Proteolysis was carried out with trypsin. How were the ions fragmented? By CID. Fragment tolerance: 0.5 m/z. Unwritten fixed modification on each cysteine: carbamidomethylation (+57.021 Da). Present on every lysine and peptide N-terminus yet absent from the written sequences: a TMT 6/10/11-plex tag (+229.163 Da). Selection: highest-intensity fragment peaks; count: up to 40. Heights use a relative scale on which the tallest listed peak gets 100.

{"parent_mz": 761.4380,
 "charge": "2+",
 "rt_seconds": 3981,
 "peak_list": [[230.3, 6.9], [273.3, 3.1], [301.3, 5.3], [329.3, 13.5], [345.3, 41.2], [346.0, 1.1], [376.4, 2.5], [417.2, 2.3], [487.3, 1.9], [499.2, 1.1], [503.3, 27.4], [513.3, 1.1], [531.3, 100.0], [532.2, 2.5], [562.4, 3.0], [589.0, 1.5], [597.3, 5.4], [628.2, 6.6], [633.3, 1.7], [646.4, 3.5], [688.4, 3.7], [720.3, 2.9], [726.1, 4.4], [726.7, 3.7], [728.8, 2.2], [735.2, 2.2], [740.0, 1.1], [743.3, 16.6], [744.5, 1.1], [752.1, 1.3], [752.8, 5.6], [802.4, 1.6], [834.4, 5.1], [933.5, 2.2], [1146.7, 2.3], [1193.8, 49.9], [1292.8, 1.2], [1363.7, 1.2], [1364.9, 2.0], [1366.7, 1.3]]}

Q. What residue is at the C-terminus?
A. Lysine, i.e. K.

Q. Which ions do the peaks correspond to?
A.
m/z 376.4: y1
m/z 562.4: y3
m/z 720.3: y5
m/z 834.4: y6
m/z 933.5: y7
m/z 1193.8: y9
m/z 597.3: y9^2+
m/z 329.3: b1
m/z 688.4: b4
m/z 1146.7: b9
m/z 301.3: a1

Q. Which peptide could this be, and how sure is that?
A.
  VPYVNSAGEK (confidence 0.99)

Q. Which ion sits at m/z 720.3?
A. m/z 720.3 is labelled y5, which refers to the last 5 residues (SAGEK), charge 1+.

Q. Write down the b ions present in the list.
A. b1, b4 and b9.

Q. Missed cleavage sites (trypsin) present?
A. None.

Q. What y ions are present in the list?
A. y1, y3, y5, y6, y7 and y9.